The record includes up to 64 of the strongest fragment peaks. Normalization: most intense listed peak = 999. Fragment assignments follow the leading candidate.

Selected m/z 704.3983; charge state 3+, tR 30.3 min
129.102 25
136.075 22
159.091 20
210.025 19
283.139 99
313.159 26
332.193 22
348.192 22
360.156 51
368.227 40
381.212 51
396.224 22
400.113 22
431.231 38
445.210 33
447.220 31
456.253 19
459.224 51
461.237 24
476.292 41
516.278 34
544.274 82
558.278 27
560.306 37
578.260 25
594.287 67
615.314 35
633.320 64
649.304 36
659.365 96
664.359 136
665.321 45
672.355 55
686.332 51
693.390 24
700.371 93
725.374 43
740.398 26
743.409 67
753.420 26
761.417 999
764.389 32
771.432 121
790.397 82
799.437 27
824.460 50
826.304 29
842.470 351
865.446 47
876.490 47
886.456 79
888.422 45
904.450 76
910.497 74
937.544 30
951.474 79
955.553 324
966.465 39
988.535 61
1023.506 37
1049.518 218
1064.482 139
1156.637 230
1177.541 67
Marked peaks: 664.359 [y_6] | 761.417 [y_7 +P] | 381.212 [y_7^2] | 988.535 [y_9 +NI] | 1156.637 [y_11 +PA] | 672.355 [b_7] | 771.432 [b_8 +V] | 842.470 [b_9 +A] | 955.553 [b_10 +I] | 129.102 [y_1-H2O] | 743.409 [y_7-H2O] | 753.420 [b_8-H2O] | 824.460 [b_9-H2O] | 937.544 [b_10-H2O] | 283.139 [internal PAN] | 396.224 [internal IPAN] | 447.220 [internal PSYV] | 544.274 [internal PPSYV] | 615.314 [internal PPSYVA] | 136.075 [Imm-Y]
Ranked matches:
  KSAALNSVAIPANIPPSYVAK - high, 90%
PTMs: none; Calculated mass: 2110.1786 Da; Mass error: -2.6 ppm; Explained intensity: 56%; Bonds covered: 7 of 20; Protein: GST N-terminal domain-containing protein (PPAR00522_LOCUS17437, A0A7S0VEM9); Measured neutral mass: 2110.173 Da; Order not fixed by the main ion series: K1-S7, P11-A12, N13-I14, P16-K21

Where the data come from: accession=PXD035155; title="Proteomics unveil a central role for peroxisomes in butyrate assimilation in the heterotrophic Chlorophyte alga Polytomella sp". Organism of origin: Polytomella sp. SAG 198.80. Sample conditions: strain: SAG 198.80; material: cells; medium: HBP medium with butyrate (1 gC/L); time: exponential growth phase. The peptides come from proteins digested with trypsin. Which instrument? Q Exactive HF.